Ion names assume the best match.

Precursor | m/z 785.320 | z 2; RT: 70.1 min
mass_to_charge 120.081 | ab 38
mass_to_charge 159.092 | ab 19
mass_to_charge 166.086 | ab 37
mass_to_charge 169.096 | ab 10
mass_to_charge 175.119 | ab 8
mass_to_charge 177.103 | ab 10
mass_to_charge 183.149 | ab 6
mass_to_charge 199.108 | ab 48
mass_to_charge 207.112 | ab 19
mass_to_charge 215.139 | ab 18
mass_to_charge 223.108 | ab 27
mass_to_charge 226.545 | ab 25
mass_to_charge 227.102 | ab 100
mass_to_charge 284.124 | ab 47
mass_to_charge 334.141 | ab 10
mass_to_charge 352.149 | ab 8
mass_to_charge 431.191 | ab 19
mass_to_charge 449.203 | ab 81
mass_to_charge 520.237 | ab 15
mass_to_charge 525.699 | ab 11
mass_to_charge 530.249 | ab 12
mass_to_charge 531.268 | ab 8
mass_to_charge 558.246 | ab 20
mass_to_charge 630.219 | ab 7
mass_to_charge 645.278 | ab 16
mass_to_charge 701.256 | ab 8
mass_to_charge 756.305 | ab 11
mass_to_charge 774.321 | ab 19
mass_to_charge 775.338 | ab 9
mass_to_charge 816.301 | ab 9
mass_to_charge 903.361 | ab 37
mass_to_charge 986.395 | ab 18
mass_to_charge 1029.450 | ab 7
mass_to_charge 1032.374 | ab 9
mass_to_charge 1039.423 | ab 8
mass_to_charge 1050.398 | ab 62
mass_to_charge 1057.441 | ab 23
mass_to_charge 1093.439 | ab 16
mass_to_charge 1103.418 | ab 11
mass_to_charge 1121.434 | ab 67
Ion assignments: 166.086 [y1] | 223.108 [y2] | 352.149 [y3] | 449.203 [y4] | 520.237 [y5] | 558.246 [b4] | 645.278 [b5] | 774.321 [b6] | 903.361 [b7] | 1050.398 [b8] | 525.699 [b8(2+)] | 1121.434 [b9] | 334.141 [y3-18] | 431.191 [y4-18] | 756.305 [b6-18] | 986.395 [b8-64] | 1057.441 [b9-64] | 1103.418 [b9-18] | 207.112 [a2] | 530.249 [a4] | 1093.439 [a9] | 169.096 [int. AP] | 199.108 [int. PE-28] | 227.102 [int. PE] | 284.124 [int. PEG] | 120.081 [imm(F)] | 159.092 [imm(W)]
Peptide matches:
1. SFWHSEEM[+15.9949]APEGF [high]
PTMs: oxidation on M8
Chemical formula: C71H92N16O23S
Calculated mass: 1568.6242 Da
Cleavages seen: 9 of 12
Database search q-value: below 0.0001

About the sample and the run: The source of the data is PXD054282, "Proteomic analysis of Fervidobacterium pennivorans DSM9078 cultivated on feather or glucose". The analysed material came from Fervidobacterium pennivorans DSM 9078. Sample details: strain: DSM 9078; genome: CP003260. Enzyme used for proteolysis: trypsin. Instrument = Orbitrap Exploris 480.